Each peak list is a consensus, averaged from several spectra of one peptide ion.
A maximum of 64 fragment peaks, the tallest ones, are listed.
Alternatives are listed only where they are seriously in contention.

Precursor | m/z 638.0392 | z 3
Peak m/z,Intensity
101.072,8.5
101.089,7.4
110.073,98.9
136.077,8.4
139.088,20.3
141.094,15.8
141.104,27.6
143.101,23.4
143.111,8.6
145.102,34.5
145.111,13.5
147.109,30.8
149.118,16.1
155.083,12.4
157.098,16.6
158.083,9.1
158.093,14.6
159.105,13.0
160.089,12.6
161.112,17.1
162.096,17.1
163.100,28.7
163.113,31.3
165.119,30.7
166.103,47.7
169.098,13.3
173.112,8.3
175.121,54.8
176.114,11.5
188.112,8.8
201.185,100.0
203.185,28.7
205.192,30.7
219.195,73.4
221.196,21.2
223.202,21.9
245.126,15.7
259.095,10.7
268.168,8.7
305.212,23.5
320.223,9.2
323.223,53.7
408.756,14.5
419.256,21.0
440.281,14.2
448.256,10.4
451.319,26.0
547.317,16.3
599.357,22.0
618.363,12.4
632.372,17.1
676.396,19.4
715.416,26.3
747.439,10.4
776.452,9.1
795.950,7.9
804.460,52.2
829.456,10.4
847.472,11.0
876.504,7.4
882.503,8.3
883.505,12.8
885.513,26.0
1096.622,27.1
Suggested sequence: (itraq8)-NAGIRPAVNPGISVSR
Estimated confidence: 99%
Chemical formula: C75[13C]7H142N27[15N]O24
Theoretical neutral mass: 1911.0957 Da
Matched intensity: 23%
Backbone bonds with an ion: 10 of 15
Protein match: ATP synthase subunit alpha (atpA, P0ABB0)
Organism: Escherichia coli
Residues the ladder does not order: A2-G3, I4-R5, P6-V8, V14-S15
Ion assignments:
- 175.121: y1
- 448.256: y4
- 618.363: y6
- 715.416: y7
- 829.456: y8
- 1096.622: y11
- 747.439: y15²⁺
- 419.256: b1
- 547.317: b3
- 408.756: b5²⁺
- 599.357: b9²⁺
- 676.396: b11²⁺
- 776.452: b13²⁺
- 158.093: y1-NH3
- 245.126: y2-NH3
- 632.372: precursor-NH3³⁺
- 268.168: int PAV
- 305.212: cleaved tag

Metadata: Source species: Escherichia coli. Precursors were fragmented using HCD.